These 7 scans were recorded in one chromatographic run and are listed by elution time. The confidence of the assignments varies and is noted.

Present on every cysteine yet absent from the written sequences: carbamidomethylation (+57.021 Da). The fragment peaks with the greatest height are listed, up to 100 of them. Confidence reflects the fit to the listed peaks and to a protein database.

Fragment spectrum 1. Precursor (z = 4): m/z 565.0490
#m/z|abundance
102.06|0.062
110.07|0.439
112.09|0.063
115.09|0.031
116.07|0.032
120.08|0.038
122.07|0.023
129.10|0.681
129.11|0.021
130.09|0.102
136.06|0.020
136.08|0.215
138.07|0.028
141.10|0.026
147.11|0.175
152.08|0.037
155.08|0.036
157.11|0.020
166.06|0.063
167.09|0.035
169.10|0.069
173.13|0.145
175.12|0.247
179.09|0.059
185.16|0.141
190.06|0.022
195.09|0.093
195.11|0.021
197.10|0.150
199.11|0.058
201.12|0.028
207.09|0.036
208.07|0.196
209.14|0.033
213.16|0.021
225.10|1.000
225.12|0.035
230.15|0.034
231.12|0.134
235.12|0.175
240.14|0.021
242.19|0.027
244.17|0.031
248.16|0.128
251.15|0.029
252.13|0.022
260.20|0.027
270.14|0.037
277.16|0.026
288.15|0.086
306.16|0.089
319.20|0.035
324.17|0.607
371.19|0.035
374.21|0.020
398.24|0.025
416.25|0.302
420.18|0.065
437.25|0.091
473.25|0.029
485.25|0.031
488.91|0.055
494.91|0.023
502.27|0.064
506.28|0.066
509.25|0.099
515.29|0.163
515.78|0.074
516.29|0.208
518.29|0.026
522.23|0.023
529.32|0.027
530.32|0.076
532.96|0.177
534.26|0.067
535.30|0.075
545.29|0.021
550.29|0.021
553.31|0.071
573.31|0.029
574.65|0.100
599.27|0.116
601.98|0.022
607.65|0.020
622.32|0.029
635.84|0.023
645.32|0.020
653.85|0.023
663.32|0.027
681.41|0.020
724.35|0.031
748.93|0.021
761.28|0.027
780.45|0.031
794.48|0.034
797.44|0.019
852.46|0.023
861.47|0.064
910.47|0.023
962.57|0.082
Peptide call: SHVLPEGRS(+79.97)PGPPALKHPATK isolated at M+1
Posterior probability: 0.99
Mods: phosphorylation on S9
Monoisotopic mass: 2255.1576 Da
Explained intensity: 63%
Assigned peaks: y1 (147.11); y2 (248.16); y3 (319.20); y4 (416.25); y5 (553.31); y5++ (277.16); y6 (681.41); y7 (794.48); y9 (962.57); y10++ (530.32); y17++ (910.47); b2 (225.10); b3 (324.17); b4 (437.25); b9++ (522.23); b11++ (599.27); y1-H2O (129.10); y1-NH3 (130.09); y2-H2O (230.15); y2-NH3++ (116.07); y4-H2O (398.24); y5-H2O (535.30); y17-H3PO4++ (861.47); b2-H2O (207.09); b3-H2O (306.16); b5-H2O (516.29); b9-H3PO4++ (473.25); b11-H3PO4++ (550.29); a2 (197.10); int. PA-CO (141.10); int. PG (155.08); int. PA (169.10); int. VL-CO (185.16); int. PP (195.11); int. VL (213.16); int. HP (235.12); int. LK (242.19); int. PGP (252.13); int. PAT (270.14); immonium E (102.06); immonium H (110.07); immonium R-NH3 (112.09); immonium R (129.11)

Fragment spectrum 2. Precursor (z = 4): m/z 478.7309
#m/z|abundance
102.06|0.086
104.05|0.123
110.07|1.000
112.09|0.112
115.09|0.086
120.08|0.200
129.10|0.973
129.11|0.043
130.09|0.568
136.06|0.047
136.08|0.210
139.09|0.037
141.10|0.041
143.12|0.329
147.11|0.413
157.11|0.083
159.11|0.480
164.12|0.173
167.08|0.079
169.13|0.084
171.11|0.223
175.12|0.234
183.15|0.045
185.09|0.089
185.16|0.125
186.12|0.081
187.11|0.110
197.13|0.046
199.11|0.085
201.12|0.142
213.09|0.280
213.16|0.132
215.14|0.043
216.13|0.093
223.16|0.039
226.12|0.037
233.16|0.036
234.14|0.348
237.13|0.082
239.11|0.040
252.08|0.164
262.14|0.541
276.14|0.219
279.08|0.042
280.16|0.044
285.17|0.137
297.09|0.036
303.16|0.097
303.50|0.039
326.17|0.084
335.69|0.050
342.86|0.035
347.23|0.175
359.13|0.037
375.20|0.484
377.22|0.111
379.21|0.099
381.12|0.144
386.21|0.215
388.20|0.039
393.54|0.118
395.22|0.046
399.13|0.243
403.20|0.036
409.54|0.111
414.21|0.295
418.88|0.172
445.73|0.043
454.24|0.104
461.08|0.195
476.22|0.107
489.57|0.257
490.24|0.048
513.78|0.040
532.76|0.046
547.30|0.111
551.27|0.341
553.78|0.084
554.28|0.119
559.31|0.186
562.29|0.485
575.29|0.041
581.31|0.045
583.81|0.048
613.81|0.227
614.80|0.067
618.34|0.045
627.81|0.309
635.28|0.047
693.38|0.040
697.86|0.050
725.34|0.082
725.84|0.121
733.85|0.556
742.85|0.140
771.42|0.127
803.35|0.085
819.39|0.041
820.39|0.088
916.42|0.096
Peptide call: RQEHLSRFS(+79.97)MPDLSK isolated at M+1
Posterior probability: 0.65
Could also be: RQEHLS(+79.97)RFSMPDLSK isolated at M+1, probability 0.30
Same sequence; the site is what is uncertain.
Assigned peaks for the first candidate: y1 (147.11); y2 (234.14); y3 (347.23); y5 (559.31); b2 (285.17); b3 (414.21); b4 (551.27); b4++ (276.14); b7++ (454.24); b7+++ (303.16); b11++ (725.34); y1-H2O (129.10); y1-NH3 (130.09); y2-H2O (216.13); y10-H3PO4++ (575.29); b7-NH3++ (445.73); b9-H3PO4++ (562.29); b10-H3PO4++ (627.81); b12-H3PO4++ (733.85); a1 (129.11); a3 (386.21); int. PDL (326.17); immonium E (102.06); immonium M (104.05); immonium H (110.07); immonium R-NH3 (112.09); immonium F (120.08); b11++ 13C (725.84)

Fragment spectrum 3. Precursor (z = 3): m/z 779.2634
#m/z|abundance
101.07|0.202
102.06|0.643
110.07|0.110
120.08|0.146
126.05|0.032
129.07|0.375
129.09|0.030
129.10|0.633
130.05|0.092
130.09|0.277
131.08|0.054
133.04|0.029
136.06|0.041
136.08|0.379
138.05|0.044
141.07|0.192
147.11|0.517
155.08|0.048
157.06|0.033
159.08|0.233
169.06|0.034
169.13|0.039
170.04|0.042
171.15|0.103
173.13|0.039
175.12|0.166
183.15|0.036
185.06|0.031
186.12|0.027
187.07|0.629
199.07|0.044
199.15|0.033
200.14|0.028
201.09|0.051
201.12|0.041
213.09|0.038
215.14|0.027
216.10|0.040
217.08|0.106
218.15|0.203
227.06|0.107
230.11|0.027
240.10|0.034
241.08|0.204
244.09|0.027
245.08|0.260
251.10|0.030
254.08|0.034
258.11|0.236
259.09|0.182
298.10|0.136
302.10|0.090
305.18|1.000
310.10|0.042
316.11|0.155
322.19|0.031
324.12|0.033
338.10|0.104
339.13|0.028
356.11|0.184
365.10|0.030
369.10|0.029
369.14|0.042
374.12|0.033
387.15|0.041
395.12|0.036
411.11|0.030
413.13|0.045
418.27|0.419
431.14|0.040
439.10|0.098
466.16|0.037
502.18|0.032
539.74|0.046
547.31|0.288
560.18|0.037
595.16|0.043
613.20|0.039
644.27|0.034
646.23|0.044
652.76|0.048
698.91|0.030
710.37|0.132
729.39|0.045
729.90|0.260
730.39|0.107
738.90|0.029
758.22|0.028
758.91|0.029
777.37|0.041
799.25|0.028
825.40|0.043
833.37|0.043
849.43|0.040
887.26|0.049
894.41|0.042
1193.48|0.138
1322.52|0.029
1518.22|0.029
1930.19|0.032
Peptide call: AGEEDEGEEDS(+79.97)DS(+79.97)DYEISAK isolated at M+1
Posterior probability: 0.99
Mods: phosphorylation on S11 and phosphorylation on S13
Monoisotopic mass: 2333.7622 Da
Explained intensity: 55%
Assigned peaks: y1 (147.11); y2 (218.15); y3 (305.18); y4 (418.27); y5 (547.31); y6 (710.37); y7 (825.40); b2 (129.07); b3 (258.11); b4 (387.15); b5 (502.18); y1-H2O (129.10); y1-NH3 (130.09); y2-H2O (200.14); y2-NH3 (201.12); y8-H3PO4 (894.41); y11-H3PO4++ (646.23); b3-H2O (240.10); b4-H2O (369.14); a2 (101.07); a3 (230.11); int. GEE-H2O (298.10); int. DEG (302.10); int. GEE (316.11); int. EED-H2O (356.11); int. EED (374.12); int. GEED (431.14); immonium E (102.06); immonium Y (136.08)

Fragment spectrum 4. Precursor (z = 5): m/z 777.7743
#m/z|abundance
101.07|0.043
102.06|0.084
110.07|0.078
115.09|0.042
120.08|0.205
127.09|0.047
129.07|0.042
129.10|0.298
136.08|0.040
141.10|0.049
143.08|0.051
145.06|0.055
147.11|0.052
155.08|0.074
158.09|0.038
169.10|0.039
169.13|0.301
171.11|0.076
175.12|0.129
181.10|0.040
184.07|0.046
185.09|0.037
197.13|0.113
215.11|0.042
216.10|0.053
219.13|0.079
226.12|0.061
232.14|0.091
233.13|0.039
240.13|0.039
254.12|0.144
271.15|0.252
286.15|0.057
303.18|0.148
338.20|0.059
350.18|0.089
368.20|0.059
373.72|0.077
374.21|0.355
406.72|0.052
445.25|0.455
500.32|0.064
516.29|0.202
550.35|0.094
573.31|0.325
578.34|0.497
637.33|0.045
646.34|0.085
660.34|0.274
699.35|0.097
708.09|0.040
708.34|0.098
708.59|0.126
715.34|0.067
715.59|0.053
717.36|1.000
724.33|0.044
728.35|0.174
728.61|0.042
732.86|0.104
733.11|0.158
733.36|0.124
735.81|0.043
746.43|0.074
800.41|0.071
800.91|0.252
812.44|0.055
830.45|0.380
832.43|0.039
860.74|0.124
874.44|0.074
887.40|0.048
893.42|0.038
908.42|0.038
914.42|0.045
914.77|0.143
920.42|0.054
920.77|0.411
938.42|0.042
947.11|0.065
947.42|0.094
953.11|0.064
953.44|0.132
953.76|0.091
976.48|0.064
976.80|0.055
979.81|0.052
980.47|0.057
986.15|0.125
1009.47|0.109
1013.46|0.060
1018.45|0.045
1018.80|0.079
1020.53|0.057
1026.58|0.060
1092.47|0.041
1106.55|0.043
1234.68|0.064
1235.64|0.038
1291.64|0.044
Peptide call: NRPPLPAGTN(+0.98)SKGPPDFS(+79.97)SDEEREPTPVLGSGAAAAGR isolated at M+1
Posterior probability: 0.75
Could also be: NRPPLPAGTNSKGPPDFSSDEEREPT(+79.97)PVLGSGAAAAGR isolated at M+2, probability 0.05
Assigned peaks for the first candidate: y1 (175.12); y2 (232.14); y3 (303.18); y4 (374.21); y5 (445.25); y6 (516.29); y7 (573.31); y8 (660.34); y9 (717.36); y10 (830.45); b2 (271.15); b3 (368.20); b4++ (233.13); b5 (578.34); b6++ (338.20); b7 (746.43); b7++ (373.72); b11 (1106.55); b13++ (646.34); b16++ (800.91); b17++ (874.44); b28+++ (1018.80); y1-NH3 (158.09); y2-NH3 (215.11); y3-NH3 (286.15); y9-H2O (699.35); y9-H2O++ (350.18); y10-H2O (812.44); y10-H2O++ (406.72); y20-H2O++ (976.48); b2-NH3 (254.12); a5 (550.35); int. AG-CO (101.07); int. AA-CO (115.09); int. GP-CO (127.09); int. AG (129.07); int. PA-CO (141.10); int. AA (143.08); int. GS (145.06); int. GP (155.08); int. PA (169.10); int. PV-CO (169.13); int. LG (171.11); int. PV (197.13); int. SGA (216.10); int. PAG (226.12); immonium E (102.06); immonium F (120.08)

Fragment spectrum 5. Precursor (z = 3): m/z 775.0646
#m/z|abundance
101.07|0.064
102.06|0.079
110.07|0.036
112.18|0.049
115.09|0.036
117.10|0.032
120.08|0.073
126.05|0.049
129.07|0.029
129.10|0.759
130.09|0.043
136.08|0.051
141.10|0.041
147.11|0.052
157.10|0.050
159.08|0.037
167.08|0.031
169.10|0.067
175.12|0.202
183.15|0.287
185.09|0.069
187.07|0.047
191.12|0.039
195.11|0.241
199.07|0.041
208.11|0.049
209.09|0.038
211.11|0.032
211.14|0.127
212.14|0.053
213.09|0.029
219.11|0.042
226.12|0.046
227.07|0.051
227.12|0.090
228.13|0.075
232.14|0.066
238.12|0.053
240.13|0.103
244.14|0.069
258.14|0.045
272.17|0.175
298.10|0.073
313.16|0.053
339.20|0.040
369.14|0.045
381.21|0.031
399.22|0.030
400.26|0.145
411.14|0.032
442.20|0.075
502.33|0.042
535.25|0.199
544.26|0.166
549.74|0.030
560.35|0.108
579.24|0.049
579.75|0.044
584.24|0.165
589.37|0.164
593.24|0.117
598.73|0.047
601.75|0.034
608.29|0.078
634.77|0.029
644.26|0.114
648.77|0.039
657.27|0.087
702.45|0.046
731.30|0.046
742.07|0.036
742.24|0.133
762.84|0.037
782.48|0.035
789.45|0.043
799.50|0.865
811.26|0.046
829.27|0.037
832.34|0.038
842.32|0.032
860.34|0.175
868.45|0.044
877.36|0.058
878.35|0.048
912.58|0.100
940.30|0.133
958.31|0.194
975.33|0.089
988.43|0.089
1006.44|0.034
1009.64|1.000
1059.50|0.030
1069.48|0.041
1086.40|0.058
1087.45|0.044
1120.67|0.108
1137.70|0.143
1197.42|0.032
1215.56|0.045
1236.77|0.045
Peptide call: SRS(+79.97)ESDSEKVQPLPISTIIR isolated at M+1
Posterior probability: 0.95
Mods: phosphorylation on S3
Monoisotopic mass: 2321.1628 Da
Explained intensity: 62%
Assigned peaks: y1 (175.12); y4 (502.33); y5 (589.37); y6 (702.45); y7 (799.50); y7++ (400.26); y8 (912.58); y9 (1009.64); y10 (1137.70); y11 (1236.77); b2 (244.14); b3 (411.14); b6 (742.24); b7 (829.27); b8 (958.31); b9 (1086.40); b10++ (593.24); b11++ (657.27); y7-NH3 (782.48); y10-NH3 (1120.67); y10-H2O++ (560.35); b2-NH3 (227.12); b3-H3PO4 (313.16); b4-H3PO4 (442.20); b6-H3PO4 (644.26); b7-H3PO4 (731.30); b7-H2O (811.26); b8-H3PO4 (860.34); b8-H2O (940.30); b9-H3PO4 (988.43); b10-H3PO4++ (544.26); b10-H2O++ (584.24); b11-H3PO4 (1215.56); b11-H3PO4++ (608.29); p-H3PO4+++ (742.07); int. PL-CO (183.15); int. PL (211.14); int. QP (226.12); int. VQ (228.13); int. EK-H2O (240.13); int. EK (258.14); int. QPL (339.20); int. PIST (399.22); immonium Q (101.07); immonium E (102.06)

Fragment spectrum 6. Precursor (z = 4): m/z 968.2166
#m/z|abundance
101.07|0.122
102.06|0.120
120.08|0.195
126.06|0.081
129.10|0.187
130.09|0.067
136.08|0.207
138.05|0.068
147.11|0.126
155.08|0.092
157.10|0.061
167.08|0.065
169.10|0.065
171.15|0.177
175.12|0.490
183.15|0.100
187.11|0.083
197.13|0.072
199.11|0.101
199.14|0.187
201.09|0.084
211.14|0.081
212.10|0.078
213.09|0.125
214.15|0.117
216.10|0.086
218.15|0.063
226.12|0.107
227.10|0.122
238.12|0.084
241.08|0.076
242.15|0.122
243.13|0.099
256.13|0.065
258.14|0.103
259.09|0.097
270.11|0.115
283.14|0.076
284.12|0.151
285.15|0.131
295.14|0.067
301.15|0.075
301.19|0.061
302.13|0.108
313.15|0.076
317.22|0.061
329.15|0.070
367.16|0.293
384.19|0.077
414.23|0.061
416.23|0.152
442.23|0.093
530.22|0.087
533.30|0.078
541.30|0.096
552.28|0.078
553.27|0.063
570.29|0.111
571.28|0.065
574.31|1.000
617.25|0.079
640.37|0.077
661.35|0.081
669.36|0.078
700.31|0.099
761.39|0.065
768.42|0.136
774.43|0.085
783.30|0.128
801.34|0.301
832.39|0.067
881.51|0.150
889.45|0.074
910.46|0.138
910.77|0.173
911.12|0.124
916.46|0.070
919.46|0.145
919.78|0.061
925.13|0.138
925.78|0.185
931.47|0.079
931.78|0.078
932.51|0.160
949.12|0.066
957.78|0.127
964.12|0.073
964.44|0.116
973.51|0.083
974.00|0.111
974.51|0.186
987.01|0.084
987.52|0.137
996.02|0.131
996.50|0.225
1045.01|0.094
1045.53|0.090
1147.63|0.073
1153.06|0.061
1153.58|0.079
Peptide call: VVLGDGVQLPPGDYSTT(+79.97)PGGTLFS(+79.97)TTPGGTRIIYDR isolated at M+2
Posterior probability: 0.20
Could also be: VVLGDGVQLPPGDYSTT(+79.97)PGGTLFSTT(+79.97)PGGTRIIYDR isolated at M+2, probability 0.15; VVLGDGVQLPPGDYS(+79.97)TTPGGTLFS(+79.97)TTPGGTRIIYDR isolated at M+2, probability 0.10; VVLGDGVQLPPGDYS(+79.97)TTPGGTLFSTT(+79.97)PGGTRIIYDR isolated at M+2, probability 0.05
Same sequence; the site is what is uncertain.
Assigned peaks for the first candidate: y1 (175.12); y10 (1147.63); y10++ (574.31); y14++ (832.39); y18++ (996.50); y19++ (1045.01); b2 (199.14); b6 (541.30); b7 (640.37); b8 (768.42); b9 (881.51); y19-H3PO4++ (996.02); a2 (171.15); int. PGG (212.10); int. GGT (216.10); int. TPG-H2O (238.12); int. TPG (256.13); int. PGD (270.11); int. GVQ (285.15); int. PGGT (313.15); int. GDGV (329.15); int. PPGD (367.16); int. PPGDY (530.22); immonium Q (101.07); immonium F (120.08); immonium Y (136.08)

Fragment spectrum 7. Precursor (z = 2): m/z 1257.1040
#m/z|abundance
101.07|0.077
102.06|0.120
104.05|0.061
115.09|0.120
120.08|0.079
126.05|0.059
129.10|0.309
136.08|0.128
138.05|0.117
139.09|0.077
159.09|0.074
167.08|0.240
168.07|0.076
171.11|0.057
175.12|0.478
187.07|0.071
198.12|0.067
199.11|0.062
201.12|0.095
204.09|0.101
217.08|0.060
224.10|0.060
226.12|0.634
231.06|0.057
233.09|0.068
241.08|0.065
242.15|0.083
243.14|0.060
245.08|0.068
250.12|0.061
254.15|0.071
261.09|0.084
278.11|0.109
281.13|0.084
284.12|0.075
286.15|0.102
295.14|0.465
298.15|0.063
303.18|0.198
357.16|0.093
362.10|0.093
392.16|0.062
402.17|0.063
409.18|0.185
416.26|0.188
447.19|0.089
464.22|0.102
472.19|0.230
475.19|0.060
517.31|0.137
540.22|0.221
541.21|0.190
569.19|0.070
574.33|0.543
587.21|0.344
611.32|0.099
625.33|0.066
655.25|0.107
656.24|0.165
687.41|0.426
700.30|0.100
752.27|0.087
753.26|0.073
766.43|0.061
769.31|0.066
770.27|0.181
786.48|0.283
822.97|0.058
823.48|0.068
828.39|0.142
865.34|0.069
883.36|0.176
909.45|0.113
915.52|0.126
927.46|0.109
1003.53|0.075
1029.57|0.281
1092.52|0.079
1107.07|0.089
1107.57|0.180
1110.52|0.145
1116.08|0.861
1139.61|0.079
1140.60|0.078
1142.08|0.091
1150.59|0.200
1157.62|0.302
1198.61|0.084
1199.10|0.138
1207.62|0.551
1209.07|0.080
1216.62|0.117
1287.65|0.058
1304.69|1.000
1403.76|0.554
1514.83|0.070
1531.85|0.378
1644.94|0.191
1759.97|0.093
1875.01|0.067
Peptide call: GGS(+79.97)PQMDDIKVFQNEVLGTLQR isolated at M+1
Posterior probability: 0.99
Mods: phosphorylation on S3
Monoisotopic mass: 2511.1829 Da
Explained intensity: 68%
Assigned peaks: y1 (175.12); y2 (303.18); y3 (416.26); y4 (517.31); y5 (574.33); y6 (687.41); y7 (786.48); y8 (915.52); y9 (1029.57); y10 (1157.62); y11 (1304.69); y12 (1403.76); y13 (1531.85); y13++ (766.43); y14 (1644.94); y14++ (822.97); y15 (1759.97); y17++ (1003.53); y19++ (1116.08); y2-NH3 (286.15); y10-H2O (1139.61); y10-NH3 (1140.60); y13-NH3 (1514.83); y19-H2O++ (1107.07); y19-NH3++ (1107.57); y20-H3PO4++ (1150.59); b4-H3PO4 (281.13); b5-H3PO4 (409.18); b6-H3PO4 (540.22); b7-H3PO4 (655.25); b8-H3PO4 (770.27); b9-H3PO4 (883.36); b11-H3PO4 (1110.52); p-H3PO4++ (1207.62); int. LG (171.11); int. PQ-CO (198.12); int. PQ (226.12); int. DD (231.06); int. LQ (242.15); int. PQM (357.16); int. MDD (362.10); int. PQMD (472.19); int. MDDI (475.19); int. PQMDD (587.21); int. PQMDDI (700.30); immonium Q (101.07); immonium E (102.06); immonium M (104.05); immonium F (120.08)

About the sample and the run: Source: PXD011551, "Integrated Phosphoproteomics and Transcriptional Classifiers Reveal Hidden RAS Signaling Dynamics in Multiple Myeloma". Sample origin: Homo sapiens. Phosphoproteomics of human multiple myeloma cell lines to study RAS-related signaling. Here two lines, MM.1S and AMO-1, are profiled in three biological replicates each, label-free. Experimental condition: health: multiple myeloma; strain: AMO-1; extract: phosphopeptide enrichment (Fe3+-IMAC). Protease: trypsin. Fragmentation was carried out by HCD, with Q Exactive Plus as the instrument.